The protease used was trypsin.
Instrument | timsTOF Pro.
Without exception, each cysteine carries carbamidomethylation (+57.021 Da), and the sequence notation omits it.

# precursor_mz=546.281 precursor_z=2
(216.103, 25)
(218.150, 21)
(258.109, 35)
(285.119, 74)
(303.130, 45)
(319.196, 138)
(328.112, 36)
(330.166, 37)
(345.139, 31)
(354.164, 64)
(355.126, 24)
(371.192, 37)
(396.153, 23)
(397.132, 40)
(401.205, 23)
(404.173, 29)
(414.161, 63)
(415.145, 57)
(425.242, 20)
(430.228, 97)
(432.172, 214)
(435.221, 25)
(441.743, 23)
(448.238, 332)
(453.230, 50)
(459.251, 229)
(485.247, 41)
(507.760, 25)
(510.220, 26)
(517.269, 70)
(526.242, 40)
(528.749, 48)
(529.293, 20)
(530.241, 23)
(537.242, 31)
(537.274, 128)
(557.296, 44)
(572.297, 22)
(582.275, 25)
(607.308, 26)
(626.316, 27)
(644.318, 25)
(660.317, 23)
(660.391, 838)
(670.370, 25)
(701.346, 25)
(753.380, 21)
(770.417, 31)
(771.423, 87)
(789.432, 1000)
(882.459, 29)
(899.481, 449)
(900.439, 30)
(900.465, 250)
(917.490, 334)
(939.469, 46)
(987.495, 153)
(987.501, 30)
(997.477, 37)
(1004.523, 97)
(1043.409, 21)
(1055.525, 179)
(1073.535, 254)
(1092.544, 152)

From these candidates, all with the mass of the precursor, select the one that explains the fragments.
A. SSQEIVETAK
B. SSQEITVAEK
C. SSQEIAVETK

The peptide is SSQEIVETAK (A). Ion types: b and y; matched: 11 for A, 7 for B and 7 for C.

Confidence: near certain
Peaks accounted for: y7 at 789.432, y6 at 660.391, y8-H2O at 899.481, y8 at 917.490, y4 at 448.238, y8-NH3 at 900.465, y8++ at 459.251, b4 at 432.172, y3 at 319.196, p-H2O++ at 537.274, y4-H2O at 430.228, y9 at 1004.523, y7-H2O at 771.423, b3-H2O at 285.119, b4-H2O at 414.161, b4-NH3 at 415.145, b3 at 303.130, internal VET at 330.166, internal QEI at 371.192, internal QE at 258.109, internal SQE at 345.139, y9-NH3 at 987.501, a4 at 404.173, b6-H2O at 626.316, b6 at 644.318, internal VETA at 401.205, y2 at 218.150, y5-H2O at 529.293